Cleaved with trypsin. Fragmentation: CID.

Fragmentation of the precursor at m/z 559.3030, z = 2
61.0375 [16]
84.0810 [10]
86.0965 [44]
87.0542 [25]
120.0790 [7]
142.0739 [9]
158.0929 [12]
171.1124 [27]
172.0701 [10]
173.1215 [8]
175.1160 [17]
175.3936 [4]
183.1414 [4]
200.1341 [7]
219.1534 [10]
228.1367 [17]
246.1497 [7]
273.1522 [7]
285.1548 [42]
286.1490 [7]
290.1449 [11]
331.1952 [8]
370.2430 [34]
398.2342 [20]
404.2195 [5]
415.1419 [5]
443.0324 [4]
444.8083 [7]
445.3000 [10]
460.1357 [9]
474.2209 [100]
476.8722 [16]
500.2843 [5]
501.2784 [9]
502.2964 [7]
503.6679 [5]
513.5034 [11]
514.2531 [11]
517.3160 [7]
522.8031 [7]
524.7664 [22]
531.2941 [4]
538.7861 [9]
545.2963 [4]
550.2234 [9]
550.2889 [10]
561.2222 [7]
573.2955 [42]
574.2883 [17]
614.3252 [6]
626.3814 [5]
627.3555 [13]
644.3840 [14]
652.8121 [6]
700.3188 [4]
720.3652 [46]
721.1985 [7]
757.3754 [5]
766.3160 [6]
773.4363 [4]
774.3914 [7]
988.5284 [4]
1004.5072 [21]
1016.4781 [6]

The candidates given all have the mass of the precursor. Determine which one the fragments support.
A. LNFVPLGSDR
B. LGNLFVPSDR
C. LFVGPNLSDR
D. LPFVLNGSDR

The peptide is LGNLFVPSDR (B).

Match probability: 0.99
Peak labels: imm. L/I = 86.10; imm. N = 87.05; imm. F = 120.08; y1-NH3 = 158.09; b2 = 171.11; y1 = 175.12; b3 = 285.15; y2 = 290.14; a4 = 370.24; b4 = 398.23; parent-H2O^2 = 550.29; y5 = 573.30; b6-NH3 = 627.36; b6 = 644.38; y6 = 720.37; y9 = 1004.51